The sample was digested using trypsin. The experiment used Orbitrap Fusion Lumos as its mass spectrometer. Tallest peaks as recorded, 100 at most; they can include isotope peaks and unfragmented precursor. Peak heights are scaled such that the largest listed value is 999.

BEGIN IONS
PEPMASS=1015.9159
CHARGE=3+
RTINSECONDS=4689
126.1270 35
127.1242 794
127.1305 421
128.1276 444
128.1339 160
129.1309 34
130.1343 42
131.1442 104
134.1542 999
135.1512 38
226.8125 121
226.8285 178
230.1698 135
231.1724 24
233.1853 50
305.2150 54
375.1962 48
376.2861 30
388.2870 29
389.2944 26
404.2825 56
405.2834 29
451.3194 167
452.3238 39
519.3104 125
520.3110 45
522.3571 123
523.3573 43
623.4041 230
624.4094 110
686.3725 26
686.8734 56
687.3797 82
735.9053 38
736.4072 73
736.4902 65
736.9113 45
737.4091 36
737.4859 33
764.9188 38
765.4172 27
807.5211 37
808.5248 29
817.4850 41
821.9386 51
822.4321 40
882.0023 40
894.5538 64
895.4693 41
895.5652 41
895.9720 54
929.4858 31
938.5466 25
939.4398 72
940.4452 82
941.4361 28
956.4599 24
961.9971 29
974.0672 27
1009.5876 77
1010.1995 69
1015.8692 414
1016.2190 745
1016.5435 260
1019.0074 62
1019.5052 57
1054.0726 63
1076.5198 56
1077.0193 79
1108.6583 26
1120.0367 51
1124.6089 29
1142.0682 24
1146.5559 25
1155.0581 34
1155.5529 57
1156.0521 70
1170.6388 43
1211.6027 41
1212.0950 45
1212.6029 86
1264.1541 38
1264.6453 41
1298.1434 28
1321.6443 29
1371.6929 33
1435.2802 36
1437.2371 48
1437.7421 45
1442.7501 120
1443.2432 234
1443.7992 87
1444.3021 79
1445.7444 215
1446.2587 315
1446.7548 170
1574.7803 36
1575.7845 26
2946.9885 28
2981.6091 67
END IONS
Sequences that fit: {"[TMTpro]-EYK[TMTpro]K[TMTpro]GDEIAAVVLQVDAER": 0.90}
Share of listed intensity explained: 34%
Residues whose order the peaks leave open: E1-D6, L13-D16, A17-R19
Annotation:
134.1542 → tag reporter
127.1242 → tag reporter
128.1276 → tag reporter
127.1305 → tag reporter
128.1339 → tag reporter
131.1442 → tag reporter
1009.5876 → b10++
305.2150 → tag ion
375.1962 → y3+
1170.6388 → y11+
130.1343 → tag reporter
817.4850 → b6++
882.0023 → b7++
135.1512 → tag reporter
126.1270 → tag reporter
129.1309 → tag reporter
974.0672 → b9++
1108.6583 → b12++
938.5466 → b8++